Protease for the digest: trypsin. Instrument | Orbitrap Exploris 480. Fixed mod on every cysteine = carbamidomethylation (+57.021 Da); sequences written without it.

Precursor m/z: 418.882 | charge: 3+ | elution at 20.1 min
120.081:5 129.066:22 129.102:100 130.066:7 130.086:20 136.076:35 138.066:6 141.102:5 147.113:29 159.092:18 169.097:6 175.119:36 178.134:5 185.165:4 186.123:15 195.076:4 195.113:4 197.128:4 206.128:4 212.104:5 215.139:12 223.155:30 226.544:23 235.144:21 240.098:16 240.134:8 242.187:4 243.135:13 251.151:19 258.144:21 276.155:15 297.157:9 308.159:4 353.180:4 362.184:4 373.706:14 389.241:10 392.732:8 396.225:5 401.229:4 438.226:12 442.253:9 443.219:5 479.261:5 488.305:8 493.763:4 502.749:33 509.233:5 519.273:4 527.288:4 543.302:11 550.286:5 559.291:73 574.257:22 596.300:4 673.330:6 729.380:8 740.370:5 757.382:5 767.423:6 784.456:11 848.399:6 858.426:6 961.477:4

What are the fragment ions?
y1+ = 175.119 | y5++ = 373.706 | y6++ = 438.226 | y7++ = 502.749 | y8++ = 559.291 | b2+ = 251.151 | b4+ = 509.233 | y3-NH3+ = 442.253 | y4-NH3+ = 543.302 | y5-NH3+ = 729.380 | y6-NH3+ = 858.426 | y8-H2O++ = 550.286 | b3-H2O+ = 362.184 | a2+ = 223.155 | imm. W = 159.092

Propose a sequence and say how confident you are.
1. HLEEWTQRR - near certain

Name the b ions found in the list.
b2 and b4.

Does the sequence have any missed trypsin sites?
Total missed: 1 (after R8).

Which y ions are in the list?
y1, y5, y6, y7 and y8.